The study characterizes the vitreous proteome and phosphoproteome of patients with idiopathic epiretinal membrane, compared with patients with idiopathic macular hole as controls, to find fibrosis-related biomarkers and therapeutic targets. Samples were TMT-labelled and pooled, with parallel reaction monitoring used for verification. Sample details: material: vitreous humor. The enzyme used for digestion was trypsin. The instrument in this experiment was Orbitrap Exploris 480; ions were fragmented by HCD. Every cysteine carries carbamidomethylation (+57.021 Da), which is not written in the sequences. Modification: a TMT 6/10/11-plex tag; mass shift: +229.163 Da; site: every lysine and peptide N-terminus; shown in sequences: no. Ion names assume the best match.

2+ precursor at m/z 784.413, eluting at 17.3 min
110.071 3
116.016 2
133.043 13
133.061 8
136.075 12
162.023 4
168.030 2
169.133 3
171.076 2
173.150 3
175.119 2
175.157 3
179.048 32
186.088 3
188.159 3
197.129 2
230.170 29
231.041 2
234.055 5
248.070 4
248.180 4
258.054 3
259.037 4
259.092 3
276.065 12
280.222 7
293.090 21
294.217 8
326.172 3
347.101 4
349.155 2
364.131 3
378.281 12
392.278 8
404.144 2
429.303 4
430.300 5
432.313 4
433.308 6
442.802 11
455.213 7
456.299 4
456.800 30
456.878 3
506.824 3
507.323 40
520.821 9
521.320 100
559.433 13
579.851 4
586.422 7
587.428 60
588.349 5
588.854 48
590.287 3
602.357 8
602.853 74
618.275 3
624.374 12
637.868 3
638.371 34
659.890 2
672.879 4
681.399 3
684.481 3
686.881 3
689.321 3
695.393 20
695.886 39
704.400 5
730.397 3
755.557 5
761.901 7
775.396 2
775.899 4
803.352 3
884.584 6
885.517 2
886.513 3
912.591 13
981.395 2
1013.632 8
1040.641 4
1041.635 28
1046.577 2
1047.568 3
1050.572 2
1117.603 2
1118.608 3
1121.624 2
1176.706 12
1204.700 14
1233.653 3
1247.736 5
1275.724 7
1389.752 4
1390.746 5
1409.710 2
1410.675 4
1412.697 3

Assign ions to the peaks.
179.048  y1
293.090  y2
364.131  y3
981.395  y8
587.428  b1
684.481  b2
912.591  b4
456.800  b4++
1041.635  b5
521.320  b5++
1204.700  b6
602.853  b6++
1275.724  b7
638.371  b7++
695.393  b8++
276.065  y2-NH3
347.101  y3-NH3
686.881  b8-NH3++
559.433  a1
755.557  a3
1176.706  a6
1247.736  a7
775.899  precursor-NH3++
169.133  int. PV-CO
186.088  int. AN
197.129  int. PV
259.092  int. EE
326.172  int. PVE
455.213  int. PVEE
618.275  int. PVEEY
133.043  immonium C(cam)
136.075  immonium Y
230.170  whole tag

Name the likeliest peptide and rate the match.
KPVEEYANC
Estimated confidence: secure
Also possible: none close

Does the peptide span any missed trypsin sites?
Missed cleavages: none.